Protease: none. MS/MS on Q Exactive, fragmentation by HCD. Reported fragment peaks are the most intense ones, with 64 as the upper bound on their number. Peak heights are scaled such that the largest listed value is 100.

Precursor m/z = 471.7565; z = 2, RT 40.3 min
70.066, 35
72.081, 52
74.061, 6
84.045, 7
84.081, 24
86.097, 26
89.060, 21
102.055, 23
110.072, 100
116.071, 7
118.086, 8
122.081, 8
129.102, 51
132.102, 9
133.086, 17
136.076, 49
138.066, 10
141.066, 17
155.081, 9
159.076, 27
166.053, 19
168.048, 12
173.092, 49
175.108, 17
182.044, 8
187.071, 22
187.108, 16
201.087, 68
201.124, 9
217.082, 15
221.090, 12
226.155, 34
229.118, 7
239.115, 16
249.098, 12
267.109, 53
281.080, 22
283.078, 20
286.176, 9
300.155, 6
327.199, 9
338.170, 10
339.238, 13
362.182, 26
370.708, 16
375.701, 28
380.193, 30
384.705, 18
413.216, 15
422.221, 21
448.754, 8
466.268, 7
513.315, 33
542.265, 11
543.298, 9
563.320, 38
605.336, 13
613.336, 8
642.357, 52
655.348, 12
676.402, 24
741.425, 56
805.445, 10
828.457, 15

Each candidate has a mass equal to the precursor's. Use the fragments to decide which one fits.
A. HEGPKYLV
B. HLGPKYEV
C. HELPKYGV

Answer: C

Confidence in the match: 99%
Fragment ions: Imm-H = 110.07, b2 = 267.11, Imm-V = 72.08, Imm-Y = 136.08, y5 = 563.32, Imm-P = 70.07, PK internal = 226.16, b3 = 380.19, b6-18(2+) = 375.70, Imm-L/I = 86.10, b3-18 = 362.18, y6 = 676.40, Imm-K-17 = 84.08, Imm-E = 102.06, b6(2+) = 384.71, y2 = 175.11, a2 = 239.12, b7(2+) = 413.22, LPK internal = 339.24, b5 = 605.34, b2-18 = 249.10, YG internal = 221.09, y3 = 338.17, y7 = 805.45, y1 = 118.09, y4 = 466.27, Imm-E-18 = 84.05